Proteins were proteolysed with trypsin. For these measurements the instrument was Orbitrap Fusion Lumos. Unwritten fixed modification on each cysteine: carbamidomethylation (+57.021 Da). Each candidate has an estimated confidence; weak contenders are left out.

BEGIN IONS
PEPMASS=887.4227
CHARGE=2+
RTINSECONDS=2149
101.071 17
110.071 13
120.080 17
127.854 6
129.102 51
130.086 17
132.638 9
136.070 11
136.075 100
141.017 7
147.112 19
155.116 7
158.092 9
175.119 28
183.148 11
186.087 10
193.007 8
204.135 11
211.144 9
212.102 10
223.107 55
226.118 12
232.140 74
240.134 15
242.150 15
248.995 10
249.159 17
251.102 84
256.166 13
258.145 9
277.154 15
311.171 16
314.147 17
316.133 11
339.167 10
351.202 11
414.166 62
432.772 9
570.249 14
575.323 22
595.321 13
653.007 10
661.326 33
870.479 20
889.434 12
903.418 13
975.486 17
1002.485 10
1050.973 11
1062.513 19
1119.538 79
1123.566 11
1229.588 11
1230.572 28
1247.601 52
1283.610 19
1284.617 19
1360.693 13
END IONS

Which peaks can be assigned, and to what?
* 175.12 = y1 +R
* 232.14 = y2 +G
* 661.33 = y6
* 975.49 = y9 +SNI
* 1062.51 = y10 +S
* 1119.54 = y11 +G
* 1247.60 = y12 +Q
* 1360.69 = y13 +I
* 251.10 = b2 +SY
* 414.17 = b3 +Y
* 158.09 = y1-NH3
* 1229.59 = y12-H2O
* 1230.57 = y12-NH3
* 223.11 = a2
* 186.09 = int QG
* 242.15 = int IQ
* 249.16 = int YI-CO
* 277.15 = int YI
* 101.07 = Imm-Q
* 136.08 = Imm-Y

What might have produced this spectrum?
SYYIQGSSNISNLDGR, very high

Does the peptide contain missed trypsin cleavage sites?
Zero missed sites.